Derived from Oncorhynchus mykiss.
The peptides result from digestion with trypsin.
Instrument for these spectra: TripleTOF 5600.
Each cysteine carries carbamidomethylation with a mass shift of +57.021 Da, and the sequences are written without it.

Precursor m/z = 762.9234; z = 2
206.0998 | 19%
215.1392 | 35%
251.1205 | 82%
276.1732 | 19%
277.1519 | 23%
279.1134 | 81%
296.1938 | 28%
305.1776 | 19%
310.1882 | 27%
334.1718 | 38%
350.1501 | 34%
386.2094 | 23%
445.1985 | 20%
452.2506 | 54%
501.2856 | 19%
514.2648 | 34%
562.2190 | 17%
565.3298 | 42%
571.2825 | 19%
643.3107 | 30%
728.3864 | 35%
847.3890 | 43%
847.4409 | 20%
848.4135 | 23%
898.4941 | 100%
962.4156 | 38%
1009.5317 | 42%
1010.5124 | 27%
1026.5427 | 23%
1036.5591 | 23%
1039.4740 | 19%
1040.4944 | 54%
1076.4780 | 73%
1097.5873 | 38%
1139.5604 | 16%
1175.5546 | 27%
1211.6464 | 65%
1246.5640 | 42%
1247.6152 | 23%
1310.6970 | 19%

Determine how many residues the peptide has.
14 residues in total.

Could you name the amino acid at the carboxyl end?
K, that is, lysine.

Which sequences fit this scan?
LTVNAQGLYIFTGK
Conf.: 99%
Competing matches: none close

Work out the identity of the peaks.
y8 at 898.4941; y11 at 1211.6464; y4 at 452.2506; y9-NH3 at 1009.5317; y5 at 565.3298; y10 at 1097.5873; internal GLY at 334.1718; b2 at 215.1392; y6 at 728.3864; b3-H2O at 296.1938; y9 at 1026.5427; y3 at 305.1776; y12 at 1310.6970

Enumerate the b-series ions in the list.
b2.

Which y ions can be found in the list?
y3, y4, y5, y6, y8, y9, y10, y11 and y12.

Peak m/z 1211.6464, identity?
m/z 1211.6464 is assigned as y11, that is, the last 11 residues (NAQGLYIFTGK), charge 1+.